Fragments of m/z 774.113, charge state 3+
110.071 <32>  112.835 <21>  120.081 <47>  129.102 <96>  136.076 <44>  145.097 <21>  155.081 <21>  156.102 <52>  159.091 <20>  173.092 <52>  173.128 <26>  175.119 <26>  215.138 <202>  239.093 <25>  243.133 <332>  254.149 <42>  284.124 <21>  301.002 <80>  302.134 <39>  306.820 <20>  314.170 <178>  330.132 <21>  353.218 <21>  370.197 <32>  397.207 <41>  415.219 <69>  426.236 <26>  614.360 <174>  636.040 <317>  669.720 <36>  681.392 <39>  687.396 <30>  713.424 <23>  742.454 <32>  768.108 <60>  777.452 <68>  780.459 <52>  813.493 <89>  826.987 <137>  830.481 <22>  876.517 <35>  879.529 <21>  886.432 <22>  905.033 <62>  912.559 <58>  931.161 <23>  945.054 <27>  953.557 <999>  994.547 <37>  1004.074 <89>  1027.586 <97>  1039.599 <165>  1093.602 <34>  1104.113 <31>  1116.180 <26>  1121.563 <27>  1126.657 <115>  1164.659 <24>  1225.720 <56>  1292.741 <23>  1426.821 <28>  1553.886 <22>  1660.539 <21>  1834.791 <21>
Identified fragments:
ion	m/z
y1	175.119
y6	614.360
y7	742.454
y8	813.493
y9	912.559
y10	1027.586
y11	1126.657
y12	1225.720
y13++	713.424
y14	1553.886
y14++	777.452
y15++	826.987
y16++	876.517
y17++	905.033
y18++	953.557
y19++	1004.074
y19+++	669.720
y20++	1039.599
y21++	1104.113
b2	243.133
b3	314.170
b4	415.219
b4-H2O	397.207
a2	215.138
p-H2O+++	768.108
internal AT-CO	145.097
internal PG	155.081
internal AT	173.092
internal PGV	254.149
internal EAT-H2O	284.124
internal EAT	302.134
internal PGVV	353.218
internal PGVVQK[+72.0211]	681.392
Hits:
1. IEATPGVVQK[+72.0211]VVDVAKPAVATR (confidence 90%)
Modified residues: lactylation on K10 | Chemical formula: C103H178N28O32 | Calculated mass: 2319.3162 Da | Explained intensity: 73% | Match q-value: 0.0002 | Order not shown by the fragments: P17-T21

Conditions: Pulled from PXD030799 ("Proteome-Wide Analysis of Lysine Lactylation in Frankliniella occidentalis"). organism=Frankliniella sp. BIOUG14947-G11. The sample: material: whole insect; extract: anti-lactyllysine immunoaffinity enrichment. Cleavage enzyme: trypsin. Setup: Q Exactive HF, HCD.